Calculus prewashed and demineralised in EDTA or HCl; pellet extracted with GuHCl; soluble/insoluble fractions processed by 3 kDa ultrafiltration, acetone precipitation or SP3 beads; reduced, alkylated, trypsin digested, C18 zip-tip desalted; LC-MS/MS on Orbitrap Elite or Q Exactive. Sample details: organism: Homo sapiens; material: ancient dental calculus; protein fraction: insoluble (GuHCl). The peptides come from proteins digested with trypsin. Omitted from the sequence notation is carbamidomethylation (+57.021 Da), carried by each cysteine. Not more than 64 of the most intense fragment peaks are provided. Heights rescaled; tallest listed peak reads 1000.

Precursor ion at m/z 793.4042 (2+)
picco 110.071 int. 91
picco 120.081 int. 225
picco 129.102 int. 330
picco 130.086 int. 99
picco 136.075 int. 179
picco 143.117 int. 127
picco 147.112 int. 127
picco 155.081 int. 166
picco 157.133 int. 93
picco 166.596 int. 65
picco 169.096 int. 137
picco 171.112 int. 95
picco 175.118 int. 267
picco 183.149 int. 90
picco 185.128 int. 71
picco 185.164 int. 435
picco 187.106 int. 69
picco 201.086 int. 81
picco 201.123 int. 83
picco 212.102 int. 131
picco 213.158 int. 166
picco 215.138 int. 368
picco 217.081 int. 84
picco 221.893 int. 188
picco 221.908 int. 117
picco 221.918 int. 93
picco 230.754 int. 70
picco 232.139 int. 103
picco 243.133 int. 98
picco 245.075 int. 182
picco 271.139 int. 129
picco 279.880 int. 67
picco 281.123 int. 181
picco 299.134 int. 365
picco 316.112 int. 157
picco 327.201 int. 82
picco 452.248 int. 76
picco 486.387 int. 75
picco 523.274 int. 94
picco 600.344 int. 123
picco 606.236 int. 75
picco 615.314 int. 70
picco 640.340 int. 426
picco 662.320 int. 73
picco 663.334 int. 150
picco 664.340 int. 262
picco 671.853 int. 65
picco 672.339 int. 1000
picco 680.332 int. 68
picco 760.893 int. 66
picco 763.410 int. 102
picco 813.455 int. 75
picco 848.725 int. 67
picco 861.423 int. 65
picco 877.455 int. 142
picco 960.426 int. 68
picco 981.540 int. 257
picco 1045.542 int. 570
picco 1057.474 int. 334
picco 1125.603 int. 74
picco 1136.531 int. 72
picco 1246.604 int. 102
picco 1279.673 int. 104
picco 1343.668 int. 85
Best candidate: EIPGGSPANVAM[Oxidation]TLGR [almost certain, 99%]
Theoretical neutral mass: 1584.7930 Da
Backbone bonds with an ion: 7 of 15
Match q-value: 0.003
Annotated peaks:
picco 110.071 int. 91 = ?
picco 120.081 int. 225 = ?
picco 129.102 int. 330 = ?
picco 130.086 int. 99 = ?
picco 136.075 int. 179 = ?
picco 143.117 int. 127 = ?
picco 147.112 int. 127 = ?
picco 155.081 int. 166 = ?
picco 157.133 int. 93 = ?
picco 166.596 int. 65 = ?
picco 169.096 int. 137 = ?
picco 171.112 int. 95 = ?
picco 175.118 int. 267 = y1
picco 183.149 int. 90 = ?
picco 185.128 int. 71 = ?
picco 185.164 int. 435 = ?
picco 187.106 int. 69 = ?
picco 201.086 int. 81 = ?
picco 201.123 int. 83 = ?
picco 212.102 int. 131 = int. PGG
picco 213.158 int. 166 = ?
picco 215.138 int. 368 = a2
picco 217.081 int. 84 = ?
picco 221.893 int. 188 = ?
picco 221.908 int. 117 = ?
picco 221.918 int. 93 = ?
picco 230.754 int. 70 = ?
picco 232.139 int. 103 = y2
picco 243.133 int. 98 = b2
picco 245.075 int. 182 = ?
picco 271.139 int. 129 = ?
picco 279.880 int. 67 = ?
picco 281.123 int. 181 = ?
picco 299.134 int. 365 = int. PGGS
picco 316.112 int. 157 = ?
picco 327.201 int. 82 = ?
picco 452.248 int. 76 = ?
picco 486.387 int. 75 = ?
picco 523.274 int. 94 = y10^2+
picco 600.344 int. 123 = y6-CH4SO
picco 606.236 int. 75 = ?
picco 615.314 int. 70 = ?
picco 640.340 int. 426 = y14-CH4SO^2+
picco 662.320 int. 73 = ?
picco 663.334 int. 150 = y14-H2O^2+
picco 664.340 int. 262 = y6
picco 671.853 int. 65 = ?
picco 672.339 int. 1000 = y14^2+
picco 680.332 int. 68 = ?
picco 760.893 int. 66 = ?
picco 763.410 int. 102 = y7
picco 813.455 int. 75 = y8-CH4SO
picco 848.725 int. 67 = ?
picco 861.423 int. 65 = ?
picco 877.455 int. 142 = y8
picco 960.426 int. 68 = ?
picco 981.540 int. 257 = y10-CH4SO
picco 1045.542 int. 570 = y10
picco 1057.474 int. 334 = ?
picco 1125.603 int. 74 = y12-CH4SO
picco 1136.531 int. 72 = ?
picco 1246.604 int. 102 = ?
picco 1279.673 int. 104 = y14-CH4SO
picco 1343.668 int. 85 = y14